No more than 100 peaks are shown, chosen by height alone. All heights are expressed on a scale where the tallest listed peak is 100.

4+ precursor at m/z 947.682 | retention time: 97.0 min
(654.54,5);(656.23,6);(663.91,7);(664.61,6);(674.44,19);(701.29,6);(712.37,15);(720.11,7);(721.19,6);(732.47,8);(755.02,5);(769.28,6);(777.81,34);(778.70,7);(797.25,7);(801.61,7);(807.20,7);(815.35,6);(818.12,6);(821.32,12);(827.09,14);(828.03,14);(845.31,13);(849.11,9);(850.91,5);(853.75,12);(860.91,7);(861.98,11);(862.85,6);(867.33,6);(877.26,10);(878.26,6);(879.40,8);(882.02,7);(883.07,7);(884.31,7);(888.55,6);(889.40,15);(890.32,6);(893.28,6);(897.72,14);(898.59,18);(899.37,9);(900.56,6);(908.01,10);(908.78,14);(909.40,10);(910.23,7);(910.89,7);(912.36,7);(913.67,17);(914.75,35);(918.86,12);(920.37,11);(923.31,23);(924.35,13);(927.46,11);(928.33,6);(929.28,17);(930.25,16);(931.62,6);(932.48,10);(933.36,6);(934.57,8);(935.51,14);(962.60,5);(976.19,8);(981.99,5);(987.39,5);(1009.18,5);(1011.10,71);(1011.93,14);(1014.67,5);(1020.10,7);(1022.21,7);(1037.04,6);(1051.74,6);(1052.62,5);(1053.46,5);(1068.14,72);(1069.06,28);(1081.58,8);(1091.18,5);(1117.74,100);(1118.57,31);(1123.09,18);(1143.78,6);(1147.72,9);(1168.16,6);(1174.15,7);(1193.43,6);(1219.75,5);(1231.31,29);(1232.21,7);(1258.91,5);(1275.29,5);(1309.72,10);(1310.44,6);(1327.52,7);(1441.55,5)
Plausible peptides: {"ELEQMDVSS(ph)EVNIVNPFALEPTTLDNEDSDTKK": "70%", "ELEQMDVS(ph)SEVNIVNPFALEPTTLDNEDSDTKK": "30%"}
Source protein: Excitatory amino acid transporter 3 (Slc1a1, P51906)
Measured neutral mass: 3786.699 Da
Interpreted peaks for the leading candidate:
m/z 674.44: y18+++
m/z 732.47: y13++
m/z 821.32: y22+++
m/z 845.31: b7+
m/z 889.40: y16++
m/z 923.31: precursor-H3PO4++++
m/z 932.48: b8+
m/z 933.36: b8+ isotope
m/z 962.60: y17++
m/z 1011.10: y18++
m/z 1068.14: y19++
m/z 1117.74: y20++
m/z 1174.15: y21++
m/z 1231.31: y22++
m/z 1327.52: b11+
m/z 1441.55: b12+

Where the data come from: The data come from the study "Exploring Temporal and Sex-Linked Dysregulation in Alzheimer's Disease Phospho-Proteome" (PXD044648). In terms of species, the sample is from Mus musculus. Sample conditions: material: hippocampus; time: 9 months of age; extract: TiO2-enriched phosphopeptides. The proteins were cleaved with trypsin. MS/MS on LTQ Orbitrap Elite, fragmentation by CID. MS2 resolution: low (0.5 m/z tolerance).